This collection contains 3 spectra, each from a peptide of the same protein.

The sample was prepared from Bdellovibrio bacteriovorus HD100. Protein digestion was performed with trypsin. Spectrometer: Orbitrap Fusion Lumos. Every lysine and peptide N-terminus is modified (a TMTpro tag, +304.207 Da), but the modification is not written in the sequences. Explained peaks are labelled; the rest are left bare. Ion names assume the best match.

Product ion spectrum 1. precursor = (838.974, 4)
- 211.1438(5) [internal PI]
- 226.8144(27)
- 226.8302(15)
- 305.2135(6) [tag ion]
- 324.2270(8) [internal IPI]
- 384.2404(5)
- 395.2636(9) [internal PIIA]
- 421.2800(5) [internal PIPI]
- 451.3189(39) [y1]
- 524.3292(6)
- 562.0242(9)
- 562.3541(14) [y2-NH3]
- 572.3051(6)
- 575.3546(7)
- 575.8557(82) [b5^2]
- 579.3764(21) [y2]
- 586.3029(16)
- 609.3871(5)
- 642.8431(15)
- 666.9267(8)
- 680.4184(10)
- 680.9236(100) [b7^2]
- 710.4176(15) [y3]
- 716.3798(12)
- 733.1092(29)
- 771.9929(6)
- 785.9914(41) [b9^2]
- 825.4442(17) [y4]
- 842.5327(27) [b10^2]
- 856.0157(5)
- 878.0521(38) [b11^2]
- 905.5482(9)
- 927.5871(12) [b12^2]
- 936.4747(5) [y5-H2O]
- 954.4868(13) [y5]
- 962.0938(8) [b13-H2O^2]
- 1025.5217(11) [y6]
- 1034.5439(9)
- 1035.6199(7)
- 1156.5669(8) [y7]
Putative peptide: DQGLKPIPIIAVSANAMAEDMQK 0.99

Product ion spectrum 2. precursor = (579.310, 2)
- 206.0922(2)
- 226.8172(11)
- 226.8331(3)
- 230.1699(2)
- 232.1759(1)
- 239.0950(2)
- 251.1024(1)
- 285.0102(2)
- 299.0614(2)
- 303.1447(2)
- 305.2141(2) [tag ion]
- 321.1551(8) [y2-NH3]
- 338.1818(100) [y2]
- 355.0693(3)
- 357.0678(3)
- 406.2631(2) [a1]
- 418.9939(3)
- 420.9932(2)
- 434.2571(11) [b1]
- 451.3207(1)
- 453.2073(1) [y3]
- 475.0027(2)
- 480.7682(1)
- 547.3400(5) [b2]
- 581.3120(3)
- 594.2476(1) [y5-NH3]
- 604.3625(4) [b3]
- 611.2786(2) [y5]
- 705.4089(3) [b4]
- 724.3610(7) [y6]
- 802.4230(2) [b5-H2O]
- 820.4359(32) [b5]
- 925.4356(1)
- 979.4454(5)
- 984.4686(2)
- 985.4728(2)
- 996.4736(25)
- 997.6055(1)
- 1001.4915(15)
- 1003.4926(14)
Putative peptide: ELGTDYR 0.95

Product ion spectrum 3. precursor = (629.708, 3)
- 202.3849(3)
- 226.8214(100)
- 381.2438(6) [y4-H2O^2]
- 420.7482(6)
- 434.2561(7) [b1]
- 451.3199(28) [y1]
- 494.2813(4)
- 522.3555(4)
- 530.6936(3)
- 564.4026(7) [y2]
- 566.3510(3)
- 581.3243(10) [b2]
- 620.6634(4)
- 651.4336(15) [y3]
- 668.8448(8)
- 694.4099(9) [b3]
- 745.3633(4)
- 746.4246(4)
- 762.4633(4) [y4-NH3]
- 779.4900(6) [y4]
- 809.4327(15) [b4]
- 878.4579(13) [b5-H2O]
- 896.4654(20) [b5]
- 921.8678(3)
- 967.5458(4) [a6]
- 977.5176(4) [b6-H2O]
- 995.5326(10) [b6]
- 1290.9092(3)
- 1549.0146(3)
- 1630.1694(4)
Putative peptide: EFLDSVIQSIK 0.99

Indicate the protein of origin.
Sensory/regulatory protein RpfC (Bd0596, Q6MQ84).

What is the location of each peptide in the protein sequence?
ELGTDYR (267-273), EFLDSVIQSIK (389-399), DQGLKPIPIIAVSANAMAEDMQK (859-881).

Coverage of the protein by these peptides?
Residues covered: 41; residues in the protein: 909; coverage: 5%.